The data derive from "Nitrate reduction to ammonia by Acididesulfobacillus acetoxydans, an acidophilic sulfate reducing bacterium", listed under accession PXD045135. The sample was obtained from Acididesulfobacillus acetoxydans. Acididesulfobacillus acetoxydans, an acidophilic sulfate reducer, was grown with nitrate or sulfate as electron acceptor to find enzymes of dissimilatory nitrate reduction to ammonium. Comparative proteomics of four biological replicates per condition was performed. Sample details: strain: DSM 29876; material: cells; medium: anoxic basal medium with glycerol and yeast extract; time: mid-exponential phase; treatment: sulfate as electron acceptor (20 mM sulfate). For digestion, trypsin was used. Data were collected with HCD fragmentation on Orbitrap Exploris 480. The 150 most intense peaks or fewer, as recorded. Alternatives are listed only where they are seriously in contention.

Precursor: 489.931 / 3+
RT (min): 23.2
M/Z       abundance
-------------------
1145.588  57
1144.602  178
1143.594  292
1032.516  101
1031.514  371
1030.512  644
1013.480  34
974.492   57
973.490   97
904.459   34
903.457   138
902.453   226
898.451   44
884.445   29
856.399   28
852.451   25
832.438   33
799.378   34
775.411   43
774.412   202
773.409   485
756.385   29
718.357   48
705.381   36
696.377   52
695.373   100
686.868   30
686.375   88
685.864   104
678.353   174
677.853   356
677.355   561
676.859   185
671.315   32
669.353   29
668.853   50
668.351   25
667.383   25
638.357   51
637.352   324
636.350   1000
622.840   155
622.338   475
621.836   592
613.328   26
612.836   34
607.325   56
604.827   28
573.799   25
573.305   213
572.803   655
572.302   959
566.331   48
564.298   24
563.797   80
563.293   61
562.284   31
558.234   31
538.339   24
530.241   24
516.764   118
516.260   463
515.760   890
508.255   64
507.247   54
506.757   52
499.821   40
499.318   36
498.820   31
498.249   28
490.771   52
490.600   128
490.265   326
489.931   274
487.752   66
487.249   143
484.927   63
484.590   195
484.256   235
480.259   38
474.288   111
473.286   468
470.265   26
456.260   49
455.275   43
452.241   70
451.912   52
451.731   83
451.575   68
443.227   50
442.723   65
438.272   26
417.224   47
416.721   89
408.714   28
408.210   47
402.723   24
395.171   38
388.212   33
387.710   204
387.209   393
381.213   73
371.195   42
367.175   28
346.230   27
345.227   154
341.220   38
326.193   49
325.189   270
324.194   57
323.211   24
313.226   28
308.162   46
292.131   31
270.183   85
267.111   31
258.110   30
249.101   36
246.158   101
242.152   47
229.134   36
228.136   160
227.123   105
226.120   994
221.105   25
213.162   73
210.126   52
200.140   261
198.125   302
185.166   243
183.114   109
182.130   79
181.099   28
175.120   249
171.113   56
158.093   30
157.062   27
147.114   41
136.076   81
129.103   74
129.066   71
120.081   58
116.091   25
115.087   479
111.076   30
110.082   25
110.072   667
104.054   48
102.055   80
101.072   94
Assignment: LNPIWPNATTQGR (more likely than not)
Assigned peaks: 101.072 [imm. Q], 158.093 [y1-NH3], 175.120 [y1], 200.140 [a2], 210.126 [b2-H2O], 228.136 [b2], 308.162 [b3-NH3], 325.189 [b3], 326.193 [b3 M+1], 438.272 [b4], 484.256 [precursor-NH3(3+)], 484.590 [precursor-NH3(3+) M+1], 484.927 [precursor-NH3(3+) M+2], 489.931 [precursor(3+)], 490.265 [precursor(3+) M+1], 490.600 [precursor(3+) M+2], 506.757 [y9-H2O(2+)], 507.247 [y9-NH3(2+)], 515.760 [y9(2+)], 516.260 [y9(2+) M+1], 516.764 [y9(2+) M+2], 563.293 [y10-H2O(2+)], 563.797 [y10-H2O(2+) M+1], 564.298 [y10-H2O(2+) M+2], 572.302 [y10(2+)], 572.803 [y10(2+) M+1], 573.305 [y10(2+) M+2], 607.325 [b5-NH3], 1013.480 [y9-NH3], 1030.512 [y9], 1031.514 [y9 M+1], 1032.516 [y9 M+2], 1143.594 [y10], 1144.602 [y10 M+1]